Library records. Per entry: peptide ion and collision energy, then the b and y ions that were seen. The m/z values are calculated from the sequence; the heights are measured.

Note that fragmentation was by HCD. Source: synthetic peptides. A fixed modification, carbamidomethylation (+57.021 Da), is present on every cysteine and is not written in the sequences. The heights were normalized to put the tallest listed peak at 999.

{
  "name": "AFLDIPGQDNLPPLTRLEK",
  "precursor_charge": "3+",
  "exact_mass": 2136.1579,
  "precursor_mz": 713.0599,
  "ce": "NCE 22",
  "data": {"147.113": [6, "y1+"], "219.113": [196, "b2+"], "332.197": [66, "b3+"], "447.224": [181, "b4+"], "477.293": [23, "y8++"], "560.308": [147, "b5+"], "590.856": [5, "y10++"], "648.370": [4, "y11++"], "657.361": [7, "b6+"], "740.910": [26, "y13++"], "789.436": [999, "y14++"], "845.978": [102, "y15++"], "856.525": [6, "y7+"], "903.491": [283, "y16++"], "931.512": [44, "b17++"], "953.578": [12, "y8+"], "957.468": [6, "b9+"], "960.033": [308, "y17++"], "996.033": [6, "b18++"], "1184.595": [4, "b11+"]}
}

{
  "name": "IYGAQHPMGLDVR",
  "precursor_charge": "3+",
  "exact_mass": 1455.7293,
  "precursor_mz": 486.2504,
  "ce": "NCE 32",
  "data": {"175.119": [101, "y1+"], "274.187": [999, "y2+"], "277.155": [60, "b2+"], "334.176": [16, "b3+"], "389.214": [18, "y3+"], "462.740": [114, "y8++"], "526.769": [20, "y9++"], "559.320": [63, "y5+"], "562.287": [41, "y10++"], "590.798": [472, "y11++"], "670.331": [6, "b6+"], "672.330": [389, "y12++"], "690.360": [70, "y6+"], "787.413": [999, "y7+"], "924.472": [137, "y8+"], "1052.531": [7, "y9+"]}
}

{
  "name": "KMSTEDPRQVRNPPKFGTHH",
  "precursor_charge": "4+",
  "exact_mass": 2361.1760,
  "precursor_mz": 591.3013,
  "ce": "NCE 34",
  "data": {"156.077": [418, "y1+"], "260.143": [19, "b2+"], "293.136": [14, "y2+"], "347.175": [11, "b3+"], "394.183": [3, "y3+"], "448.222": [3, "b4+"], "451.205": [5, "y4+"], "460.741": [7, "y8++"], "525.287": [3, "y13+++"], "557.638": [999, "y14+++"], "577.265": [7, "b5+"], "598.273": [11, "y5+"], "672.677": [5, "y17+++"], "692.292": [306, "b6+"], "701.688": [60, "y18+++"], "709.376": [8, "y12++"], "726.368": [4, "y6+"], "745.368": [52, "y19+++"], "835.953": [5, "y14++"], "920.474": [15, "y8+"]}
}

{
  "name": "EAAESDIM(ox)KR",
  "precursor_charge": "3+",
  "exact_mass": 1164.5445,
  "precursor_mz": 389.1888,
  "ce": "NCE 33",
  "data": {"175.119": [897, "y1+"], "201.087": [852, "b2+"], "225.628": [39, "y3++"], "272.124": [35, "b3+"], "282.170": [443, "y4++"], "303.214": [481, "y2+"], "339.684": [240, "y5++"], "383.200": [999, "y6++"], "447.721": [317, "y7++"], "450.249": [768, "y3+"], "483.240": [253, "y8++"], "563.333": [527, "y4+"], "678.360": [368, "y5+"], "765.392": [761, "y6+"], "894.435": [79, "y7+"]}
}